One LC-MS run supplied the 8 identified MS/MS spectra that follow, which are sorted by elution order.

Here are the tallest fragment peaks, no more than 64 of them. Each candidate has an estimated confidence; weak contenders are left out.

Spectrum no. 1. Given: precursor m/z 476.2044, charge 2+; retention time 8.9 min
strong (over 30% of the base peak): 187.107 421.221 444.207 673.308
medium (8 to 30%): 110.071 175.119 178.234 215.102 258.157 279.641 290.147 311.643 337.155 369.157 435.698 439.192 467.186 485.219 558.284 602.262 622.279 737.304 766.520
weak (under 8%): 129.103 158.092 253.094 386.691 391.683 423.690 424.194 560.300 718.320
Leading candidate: DVDHYM[Oxidation]R - 0.98
Calculated monoisotopic mass: 950.3916 Da
Bond coverage: 4 of 6
Residues whose order the peaks leave open: D1-V2, Y5-M6
Peaks accounted for: Imm-H (110.071); y1-NH3 (158.092); y1 (175.119); a2 (187.107); b2 (215.102); y2-CH4SO (258.157); y4-CH4SO 2+ (279.641); y4 2+ (311.643); y5-CH4SO 2+ (337.155); y5 2+ (369.157); y3-CH4SO (421.221); a4 (439.192); parent-CH4SO 2+ (444.207); b4 (467.186); y3 (485.219); y4 (622.279); y5-CH4SO (673.308); y5 (737.304)

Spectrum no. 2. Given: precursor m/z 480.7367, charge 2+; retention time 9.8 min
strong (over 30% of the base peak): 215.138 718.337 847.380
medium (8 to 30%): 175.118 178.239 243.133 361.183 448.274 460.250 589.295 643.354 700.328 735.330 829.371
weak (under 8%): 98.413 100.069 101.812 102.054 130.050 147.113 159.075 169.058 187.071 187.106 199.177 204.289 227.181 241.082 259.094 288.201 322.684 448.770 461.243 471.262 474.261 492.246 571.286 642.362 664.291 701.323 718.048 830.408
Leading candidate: LEEEVGER - 0.99
Calculated monoisotopic mass: 959.4560 Da
Bond coverage: 6 of 7
Residues whose order the peaks leave open: G6-E7
Peaks accounted for: Imm-E (102.054); internal GE-CO (159.075); y1 (175.118); internal GE (187.071); a2 (215.138); internal EE-H2O (241.082); b2 (243.133); internal EE (259.094); y3 (361.183); y4 (460.250); y5-H2O (571.286); y5 (589.295); y6-H2O (700.328); y6 (718.337); y7-H2O (829.371); y7 (847.380)

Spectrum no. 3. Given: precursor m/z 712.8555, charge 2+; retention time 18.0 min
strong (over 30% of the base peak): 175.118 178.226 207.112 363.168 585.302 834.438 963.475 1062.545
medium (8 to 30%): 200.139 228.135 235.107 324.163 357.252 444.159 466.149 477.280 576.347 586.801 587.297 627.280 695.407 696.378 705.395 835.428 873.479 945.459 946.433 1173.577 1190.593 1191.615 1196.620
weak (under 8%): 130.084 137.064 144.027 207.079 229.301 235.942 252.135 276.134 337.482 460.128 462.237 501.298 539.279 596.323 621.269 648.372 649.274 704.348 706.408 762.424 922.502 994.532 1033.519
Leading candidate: SFQVEEEVSSKR - 0.99
Calculated monoisotopic mass: 1423.6943 Da
Bond coverage: 8 of 11
Residues whose order the peaks leave open: S1-F2, S9-K11
Peaks accounted for: y1 (175.118); internal QV-CO (200.139); a2 (207.112); internal QV (228.135); b2 (235.107); internal FQ (276.134); b3 (363.168); b4 (462.237); y4 (477.280); y5 (576.347); y10-H2O 2+ (586.801); y10-NH3 2+ (587.297); parent-NH3 2+ (704.348); y6 (705.395); y7 (834.438); y8-H2O (945.459); y8-NH3 (946.433); y8 (963.475); y9 (1062.545); y10-NH3 (1173.577); y10 (1190.593)

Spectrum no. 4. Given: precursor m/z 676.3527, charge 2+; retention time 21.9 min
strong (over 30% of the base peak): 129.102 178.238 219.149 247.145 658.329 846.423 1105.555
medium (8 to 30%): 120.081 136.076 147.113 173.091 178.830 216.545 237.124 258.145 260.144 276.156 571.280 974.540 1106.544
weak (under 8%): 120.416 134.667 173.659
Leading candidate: FVMKPSLSADEK - 0.90
Calculated monoisotopic mass: 1350.6853 Da
Bond coverage: 4 of 11
Residues whose order the peaks leave open: F1-V2, M3-K4, P5-D10
Peaks accounted for: Imm-F (120.081); y1-H2O (129.102); y1 (147.113); a2 (219.149); b2 (247.145); y2-H2O (258.145); internal MK (260.144); y2 (276.156); y8 (846.423); y10 (1105.555)

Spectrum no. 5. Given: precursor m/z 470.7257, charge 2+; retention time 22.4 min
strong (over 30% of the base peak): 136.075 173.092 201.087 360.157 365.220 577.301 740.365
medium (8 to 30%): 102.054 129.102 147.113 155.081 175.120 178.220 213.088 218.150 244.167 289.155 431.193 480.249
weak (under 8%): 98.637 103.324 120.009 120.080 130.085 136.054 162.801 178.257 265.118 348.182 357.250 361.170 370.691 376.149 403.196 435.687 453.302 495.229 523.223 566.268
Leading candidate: AEYPDFAK - 0.99
Calculated monoisotopic mass: 939.4338 Da
Bond coverage: 6 of 7
Residues whose order the peaks leave open: A1-E2
Peaks accounted for: Imm-E (102.054); Imm-F (120.080); y1-H2O (129.102); y1-NH3 (130.085); Imm-Y (136.075); y1 (147.113); a2 (173.092); b2 (201.087); internal PD (213.088); y2 (218.150); y5 2+ (289.155); internal PDF (360.157); y3 (365.220); y6 2+ (370.691); internal YPD (376.149); internal PDFA (431.193); y4 (480.249); internal YPDF (523.223); y5 (577.301); y6 (740.365)

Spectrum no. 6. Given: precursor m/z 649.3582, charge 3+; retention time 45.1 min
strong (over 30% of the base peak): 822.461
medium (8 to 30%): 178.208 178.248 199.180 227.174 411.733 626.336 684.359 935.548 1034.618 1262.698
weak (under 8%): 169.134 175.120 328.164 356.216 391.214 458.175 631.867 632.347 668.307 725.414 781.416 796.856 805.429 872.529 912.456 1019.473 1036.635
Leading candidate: LLEVDNPMVIPVNTHVR - 0.99
Calculated monoisotopic mass: 1945.0455 Da
Bond coverage: 10 of 16
Residues whose order the peaks leave open: V4-N6, N13-V16
Peaks accounted for: y1 (175.120); a2 (199.180); b2 (227.174); b3 (356.216); y7 2+ (411.733); internal DNPM (458.175); y5 (626.336); y11 2+ (631.867); b6 (684.359); y6 (725.414); b7 (781.416); y7-NH3 (805.429); y7 (822.461); b8 (912.456); y8 (935.548); y9 (1034.618); y11 (1262.698)

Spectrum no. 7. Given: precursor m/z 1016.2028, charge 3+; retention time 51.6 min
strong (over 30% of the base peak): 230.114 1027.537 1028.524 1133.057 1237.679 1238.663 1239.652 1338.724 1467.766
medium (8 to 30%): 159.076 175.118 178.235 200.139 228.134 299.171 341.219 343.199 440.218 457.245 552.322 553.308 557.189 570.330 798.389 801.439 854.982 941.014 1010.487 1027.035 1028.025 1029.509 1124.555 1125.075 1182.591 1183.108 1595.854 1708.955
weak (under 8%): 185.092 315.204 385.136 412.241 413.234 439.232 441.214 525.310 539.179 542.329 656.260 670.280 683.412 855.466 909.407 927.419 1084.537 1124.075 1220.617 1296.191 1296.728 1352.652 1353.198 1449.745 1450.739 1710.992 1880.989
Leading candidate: SAAINIIVPDGDGDIKETPIPEQFLTHR - 0.99
Calculated monoisotopic mass: 3045.5771 Da
Bond coverage: 19 of 27
Residues whose order the peaks leave open: S1-A2, G11-D12, G13-D14, P19-I20, P21-E22, Q23-L25, T26-H27
Peaks accounted for: b2 (159.076); y1 (175.118); internal IN-CO (200.139); internal IN (228.134); b3 (230.114); internal AIN (299.171); a4 (315.204); internal INI (341.219); b4 (343.199); internal PDGD (385.136); y3 (413.234); b5-H2O (439.232); b5-NH3 (440.218); b5 (457.245); a6 (542.329); b6-H2O (552.322); b6-NH3 (553.308); internal PDGDGD (557.189); b6 (570.330); b7 (683.412); y6 (801.439); y14 2+ (854.982); y16 2+ (941.014); y8-NH3 (1010.487); y18 2+ (1027.035); y8 (1027.537); y19 2+ (1084.537); y20-H2O 2+ (1124.075); y20-NH3 2+ (1124.555); y20 2+ (1133.057); y21 2+ (1182.591); y10 (1237.679); y11 (1338.724); y12-H2O (1449.745); y12-NH3 (1450.739); y12 (1467.766); y13 (1595.854); y14 (1708.955); y16 (1880.989)

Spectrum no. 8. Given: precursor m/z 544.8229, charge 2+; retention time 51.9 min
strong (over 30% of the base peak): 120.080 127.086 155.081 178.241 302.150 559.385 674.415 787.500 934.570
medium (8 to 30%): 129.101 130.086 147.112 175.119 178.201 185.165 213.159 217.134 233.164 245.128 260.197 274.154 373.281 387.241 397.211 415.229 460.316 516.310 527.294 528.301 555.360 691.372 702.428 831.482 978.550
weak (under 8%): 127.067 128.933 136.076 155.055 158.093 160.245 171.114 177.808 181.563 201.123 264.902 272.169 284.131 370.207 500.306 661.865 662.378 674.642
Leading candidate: GPFIDVSLLK - 0.99
Calculated monoisotopic mass: 1087.6277 Da
Bond coverage: 9 of 9
Residues whose order the peaks leave open: none
Peaks accounted for: Imm-F (120.080); a2 (127.086); y1-H2O (129.101); y1-NH3 (130.086); y1 (147.112); b2 (155.081); internal SL (201.123); internal PF-CO (217.134); internal PF (245.128); y2 (260.197); a3 (274.154); b3 (302.150); y3 (373.281); a4 (387.241); b4 (415.229); y4 (460.316); y9 2+ (516.310); y5 (559.385); y6 (674.415); y7 (787.500); y8 (934.570)

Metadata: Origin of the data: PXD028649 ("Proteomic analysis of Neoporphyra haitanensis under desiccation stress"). Sample: Pyropia haitanensis. Experimental condition: material: thalli; treatment: hydrated (control). The proteins underwent trypsin digestion. The measurements used Orbitrap Fusion Lumos as the mass spectrometer and HCD for fragmentation.